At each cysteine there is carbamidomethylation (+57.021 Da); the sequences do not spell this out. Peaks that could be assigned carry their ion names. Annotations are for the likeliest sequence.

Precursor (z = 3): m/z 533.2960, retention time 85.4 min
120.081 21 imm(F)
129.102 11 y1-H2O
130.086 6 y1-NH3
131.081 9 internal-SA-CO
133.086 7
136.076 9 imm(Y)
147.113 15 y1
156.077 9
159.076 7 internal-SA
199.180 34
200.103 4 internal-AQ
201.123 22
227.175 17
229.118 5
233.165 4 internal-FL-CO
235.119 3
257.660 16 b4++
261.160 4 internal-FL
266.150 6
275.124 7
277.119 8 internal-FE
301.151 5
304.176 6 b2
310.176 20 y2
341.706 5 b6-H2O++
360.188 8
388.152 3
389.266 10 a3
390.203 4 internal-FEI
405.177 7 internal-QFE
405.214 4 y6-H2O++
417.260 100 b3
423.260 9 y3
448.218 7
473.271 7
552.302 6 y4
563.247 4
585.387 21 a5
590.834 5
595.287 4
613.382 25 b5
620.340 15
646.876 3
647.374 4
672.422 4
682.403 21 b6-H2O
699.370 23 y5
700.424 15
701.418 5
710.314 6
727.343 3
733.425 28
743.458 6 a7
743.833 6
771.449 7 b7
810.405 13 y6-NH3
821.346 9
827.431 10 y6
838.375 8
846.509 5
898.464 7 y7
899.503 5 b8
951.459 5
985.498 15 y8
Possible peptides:
1) RFLPVSAQFEIYK	99%
Mods: none
Formula: C77H116N18O19
Cleavages seen: 11 of 12
Source protein: Protein virilizer (LOC113498227, A0A7E5W057)
Species: Trichoplusia ni
Observed mass: 1596.866 Da
Stretches of unproven order: R1-F2

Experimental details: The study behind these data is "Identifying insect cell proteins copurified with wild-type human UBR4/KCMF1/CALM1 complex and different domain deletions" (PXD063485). The sample was obtained from Trichoplusia ni. Proteolysis: trypsin. Acquisition details: instrument Orbitrap Exploris 480, fragmentation HCD.